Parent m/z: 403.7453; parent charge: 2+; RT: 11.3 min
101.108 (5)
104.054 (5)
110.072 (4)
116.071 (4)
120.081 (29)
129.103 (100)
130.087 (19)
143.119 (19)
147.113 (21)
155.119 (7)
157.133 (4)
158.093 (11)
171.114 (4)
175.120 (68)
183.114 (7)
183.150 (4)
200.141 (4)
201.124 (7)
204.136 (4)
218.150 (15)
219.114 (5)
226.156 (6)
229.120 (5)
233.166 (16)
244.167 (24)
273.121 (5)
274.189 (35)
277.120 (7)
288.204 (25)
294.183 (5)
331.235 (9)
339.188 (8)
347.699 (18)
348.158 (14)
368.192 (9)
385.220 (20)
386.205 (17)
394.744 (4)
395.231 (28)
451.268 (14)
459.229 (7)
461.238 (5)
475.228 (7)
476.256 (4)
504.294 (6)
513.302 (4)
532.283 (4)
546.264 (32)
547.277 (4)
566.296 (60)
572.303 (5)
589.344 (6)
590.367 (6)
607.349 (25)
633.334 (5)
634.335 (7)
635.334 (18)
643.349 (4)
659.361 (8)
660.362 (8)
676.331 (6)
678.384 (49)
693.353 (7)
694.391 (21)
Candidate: KAFEIAK 0.99
Modified residues: none; Chemical formula: C38H63N9O10; Explained intensity: 39%; Cleavages seen: 5 of 6; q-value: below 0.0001; Protein: Acetolactate synthase (ilvB, Q6LZH8); Residues whose order the peaks leave open: F3-E4
Peak labels:
* 147.113 = y1+
* 218.150 = y2+
* 331.235 = y3+
* 607.349 = y5+
* 678.384 = y6+
* 200.141 = b2+
* 476.256 = b4+
* 589.344 = b5+
* 129.103 = y1-H2O+
* 130.087 = y1-NH3+
* 201.124 = y2-NH3+
* 183.114 = b2-NH3+
* 459.229 = b4-NH3+
* 572.303 = b5-NH3+
* 643.349 = b6-NH3+
* 101.108 = a1+
* 394.744 = parent-H2O++
* 395.231 = parent-NH3++
* 348.158 = int AFE
* 120.081 = F immonium

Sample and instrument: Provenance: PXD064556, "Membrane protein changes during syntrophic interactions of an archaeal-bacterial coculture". Organisms in this study: Nitratidesulfovibrio vulgaris str. Hildenborough and Methanococcus maripaludis S2. Recorded for this sample: material: whole cells; medium: CCMA medium, anaerobic, 37 °C; time: stationary phase. The protein sample was treated with trypsin for digestion. Setup: Orbitrap Exploris 480, HCD.